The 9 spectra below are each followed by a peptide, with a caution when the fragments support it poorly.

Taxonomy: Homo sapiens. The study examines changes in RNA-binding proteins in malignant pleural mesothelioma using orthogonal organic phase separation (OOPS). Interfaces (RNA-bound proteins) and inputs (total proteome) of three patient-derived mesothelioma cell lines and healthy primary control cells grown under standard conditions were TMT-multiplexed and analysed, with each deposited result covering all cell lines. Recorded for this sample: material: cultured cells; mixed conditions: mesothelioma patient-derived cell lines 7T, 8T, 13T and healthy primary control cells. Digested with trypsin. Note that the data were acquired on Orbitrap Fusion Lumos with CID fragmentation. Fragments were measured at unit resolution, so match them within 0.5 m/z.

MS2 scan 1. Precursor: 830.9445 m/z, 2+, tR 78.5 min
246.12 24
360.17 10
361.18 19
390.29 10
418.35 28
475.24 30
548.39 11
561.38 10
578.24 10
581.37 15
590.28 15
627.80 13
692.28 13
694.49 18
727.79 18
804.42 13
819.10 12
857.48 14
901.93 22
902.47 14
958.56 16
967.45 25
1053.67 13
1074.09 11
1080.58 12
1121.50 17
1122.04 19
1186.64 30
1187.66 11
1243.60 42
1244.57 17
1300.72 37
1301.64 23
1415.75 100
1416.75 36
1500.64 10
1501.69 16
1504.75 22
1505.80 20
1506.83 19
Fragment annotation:
m/z 246.12: y2+
m/z 360.17: y3+
m/z 390.29: a1+
m/z 418.35: b1+
m/z 475.24: y4+
m/z 581.37: b2+
m/z 590.28: y5+
m/z 694.49: b3+
m/z 804.42: y7+
m/z 857.48: b4+
m/z 958.56: b5+
m/z 967.45: y8+
m/z 1053.67: b6-H2O+
m/z 1080.58: y9+
m/z 1186.64: b7+
m/z 1187.66: b7+ 13C
m/z 1243.60: y10+
m/z 1244.57: y10+ 13C
m/z 1415.75: b9+
m/z 1416.75: b9+ 13C
Matches: {"(+304.21)-IYLYTLN(+0.98)DNAR": 0.80, "(+304.21)-IYLYTLNDN(+0.98)AR": 0.15}

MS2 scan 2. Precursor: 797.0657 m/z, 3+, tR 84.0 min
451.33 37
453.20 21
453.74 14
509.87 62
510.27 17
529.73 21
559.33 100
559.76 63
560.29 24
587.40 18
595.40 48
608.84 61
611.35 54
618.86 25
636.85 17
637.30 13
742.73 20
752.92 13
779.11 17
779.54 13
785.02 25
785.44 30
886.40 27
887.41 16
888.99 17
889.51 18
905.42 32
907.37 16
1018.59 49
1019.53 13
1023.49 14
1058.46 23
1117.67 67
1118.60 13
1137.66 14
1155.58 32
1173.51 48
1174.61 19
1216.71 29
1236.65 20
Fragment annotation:
m/z 451.33: y1+
m/z 453.20: b6++
m/z 529.73: y7++
m/z 559.33: b8++
m/z 587.40: y8++
m/z 608.84: b9++
m/z 611.35: y2+
m/z 636.85: y9++
m/z 742.73: y11++
m/z 886.40: y5+
m/z 905.42: b6+
m/z 1018.59: b7+
m/z 1019.53: b7+ 13C
m/z 1058.46: y7+
m/z 1117.67: b8+
m/z 1118.60: b8+ 13C
m/z 1173.51: y8+
m/z 1174.61: y8+ 13C
m/z 1216.71: b9+
Matches: {"(+304.21)-DDDIAALVVDN(+0.98)GSGMC(+57.02)K(+304.21)": 0.95}

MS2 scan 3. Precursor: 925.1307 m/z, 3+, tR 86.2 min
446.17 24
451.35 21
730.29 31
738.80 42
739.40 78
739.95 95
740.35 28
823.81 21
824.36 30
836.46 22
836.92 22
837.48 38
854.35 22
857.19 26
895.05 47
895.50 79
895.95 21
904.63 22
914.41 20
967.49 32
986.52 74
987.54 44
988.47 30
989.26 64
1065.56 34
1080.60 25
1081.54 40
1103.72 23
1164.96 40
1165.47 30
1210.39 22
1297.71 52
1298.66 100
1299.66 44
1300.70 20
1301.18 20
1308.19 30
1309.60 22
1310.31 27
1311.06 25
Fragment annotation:
m/z 446.17: y4+
m/z 738.80: b11++
m/z 836.46: b5+
m/z 836.92: b13++
m/z 967.49: b6+
m/z 986.52: y8+
m/z 987.54: y8+ 13C
m/z 1080.60: b7+
m/z 1164.96: b18++
m/z 1297.71: y11+
Matches: {"(+304.21)-FVDGLMIHSGDPVN(+0.98)YYVDTAVR": 0.75}

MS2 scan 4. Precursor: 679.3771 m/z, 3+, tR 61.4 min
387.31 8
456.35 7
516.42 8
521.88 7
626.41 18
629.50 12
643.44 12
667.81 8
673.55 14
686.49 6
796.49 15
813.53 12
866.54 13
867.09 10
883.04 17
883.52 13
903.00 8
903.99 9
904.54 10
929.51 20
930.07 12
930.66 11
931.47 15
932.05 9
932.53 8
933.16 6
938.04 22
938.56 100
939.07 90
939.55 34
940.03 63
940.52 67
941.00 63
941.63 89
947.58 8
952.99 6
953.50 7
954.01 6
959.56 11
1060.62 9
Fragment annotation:
m/z 516.42: b3+
m/z 521.88: b9-H2O++
m/z 626.41: y6-NH3+
m/z 629.50: b4+
m/z 643.44: y6+
m/z 673.55: precursor-H2O+++
m/z 686.49: b5+
m/z 813.53: y8+
m/z 883.04: b16++
m/z 929.51: b8-H2O+
m/z 931.47: b17++
m/z 947.58: b8+
m/z 959.56: y9-NH3+
m/z 1060.62: b9+
Matches: {"(+304.21)-PGGLGSSSLYGLGASRPR": 0.99}

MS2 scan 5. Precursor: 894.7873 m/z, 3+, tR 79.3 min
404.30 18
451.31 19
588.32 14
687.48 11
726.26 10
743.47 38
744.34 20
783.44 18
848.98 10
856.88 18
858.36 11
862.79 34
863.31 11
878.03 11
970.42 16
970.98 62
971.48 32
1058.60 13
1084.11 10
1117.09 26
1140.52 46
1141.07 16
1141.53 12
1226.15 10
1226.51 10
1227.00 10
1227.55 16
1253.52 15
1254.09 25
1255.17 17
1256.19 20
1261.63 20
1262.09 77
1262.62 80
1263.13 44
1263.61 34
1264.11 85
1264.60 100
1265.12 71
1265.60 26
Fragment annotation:
m/z 404.30: b1+
m/z 451.31: y1+
m/z 588.32: b3+
m/z 687.48: b4+
m/z 743.47: y3+
m/z 744.34: y3+ 13C
m/z 783.44: b5-H2O+
m/z 858.36: y4+
m/z 970.42: b14++
m/z 1058.60: b7+
m/z 1140.52: y6+
m/z 1253.52: y7+
Matches: {"(+304.21)-VLAVNQENEQLMEDYEK(+304.21) with a sodium ion in place of a proton (+21.982 Da); the site is not settled": 0.40}

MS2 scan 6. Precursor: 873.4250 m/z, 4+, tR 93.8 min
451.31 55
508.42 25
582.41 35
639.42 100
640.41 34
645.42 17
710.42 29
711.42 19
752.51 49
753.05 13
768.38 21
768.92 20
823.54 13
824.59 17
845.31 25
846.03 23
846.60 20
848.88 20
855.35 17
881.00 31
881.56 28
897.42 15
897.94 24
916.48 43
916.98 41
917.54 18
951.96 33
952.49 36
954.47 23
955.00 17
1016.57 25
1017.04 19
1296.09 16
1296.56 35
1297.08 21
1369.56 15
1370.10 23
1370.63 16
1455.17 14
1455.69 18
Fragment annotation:
m/z 451.31: y1+
m/z 582.41: y2+
m/z 639.42: y3+
m/z 640.41: y3+ 13C
m/z 752.51: y4+
m/z 845.31: b13++
m/z 881.00: b14++
m/z 916.48: b15++
m/z 951.96: b16++
m/z 1016.57: b17++
m/z 1296.56: b22++
m/z 1370.10: b23++
Matches: {"(+304.21)-LREEEVDADAADAAAAEEEDGEFLGMK(+304.21) at M+1": 0.90}

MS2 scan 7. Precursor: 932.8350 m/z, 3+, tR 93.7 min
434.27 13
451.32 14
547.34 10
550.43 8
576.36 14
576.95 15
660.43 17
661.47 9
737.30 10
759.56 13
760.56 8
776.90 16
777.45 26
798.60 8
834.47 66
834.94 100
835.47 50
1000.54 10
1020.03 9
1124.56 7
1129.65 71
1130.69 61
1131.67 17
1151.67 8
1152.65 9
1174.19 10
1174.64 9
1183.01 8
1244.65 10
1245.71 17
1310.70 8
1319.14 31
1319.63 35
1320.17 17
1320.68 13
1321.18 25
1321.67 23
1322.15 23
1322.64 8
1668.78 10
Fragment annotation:
m/z 434.27: b1+
m/z 451.32: y1+
m/z 547.34: b2+
m/z 550.43: y2+
m/z 660.43: b3+
m/z 661.47: b3+ 13C
m/z 759.56: b4+
m/z 760.56: b4+ 13C
m/z 776.90: b12++
m/z 798.60: y4+
m/z 834.47: b13++
m/z 1129.65: y7+
m/z 1130.69: y7+ 13C
m/z 1244.65: y8+
Matches: {"(+304.21)-EILVGDVGQTVDDPYATFVK(+304.21) plus a sodium ion in place of a proton (+21.982 Da), site not determined": 0.40}

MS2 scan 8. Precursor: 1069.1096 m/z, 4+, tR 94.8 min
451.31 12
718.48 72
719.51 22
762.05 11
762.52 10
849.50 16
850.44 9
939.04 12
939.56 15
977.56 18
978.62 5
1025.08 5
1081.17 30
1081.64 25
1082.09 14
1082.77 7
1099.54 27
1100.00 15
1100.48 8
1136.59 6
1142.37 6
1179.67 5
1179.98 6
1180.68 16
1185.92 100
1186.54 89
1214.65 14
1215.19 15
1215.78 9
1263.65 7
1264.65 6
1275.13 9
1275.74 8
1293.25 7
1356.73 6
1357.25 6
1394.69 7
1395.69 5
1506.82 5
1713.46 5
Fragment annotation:
m/z 451.31: y1+
m/z 718.48: y4+
m/z 719.51: y4+ 13C
m/z 762.05: b10++
m/z 849.50: y5+
m/z 850.44: y5+ 13C
m/z 939.04: b14++
m/z 977.56: y6+ or b8+
m/z 1025.08: b17++
m/z 1081.17: b18++
m/z 1099.54: y28+++
m/z 1142.37: y29+++
m/z 1186.54: y8-H2O+
m/z 1215.19: b21++
m/z 1275.74: y34+++
m/z 1293.25: b23++
m/z 1357.25: b24++
m/z 1506.82: b27++
m/z 1713.46: y29++
Matches: {"(+304.21)-GSLGATGEIK(+304.21)GPTVGGGLPGIGVQGLEGNLQMPGIK(+304.21) at M+1": 0.90}

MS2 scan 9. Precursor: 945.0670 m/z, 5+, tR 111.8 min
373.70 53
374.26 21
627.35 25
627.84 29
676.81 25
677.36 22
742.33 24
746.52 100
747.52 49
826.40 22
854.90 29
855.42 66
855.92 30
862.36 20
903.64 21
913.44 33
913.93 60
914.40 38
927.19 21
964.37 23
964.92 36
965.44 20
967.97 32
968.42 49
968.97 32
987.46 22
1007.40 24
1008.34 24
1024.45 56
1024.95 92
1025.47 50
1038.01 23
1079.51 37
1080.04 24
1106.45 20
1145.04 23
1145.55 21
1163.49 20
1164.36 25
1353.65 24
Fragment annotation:
m/z 373.70: y4++
m/z 746.52: y4+
m/z 747.52: y4+ 13C
m/z 862.36: b6+
m/z 903.64: b14++
Matches: {"(+304.21)-GQEEGGGWDVEEDLELPPELDISPGAAGGAEDGFFVPPTK(+304.21) at M+1": 0.60}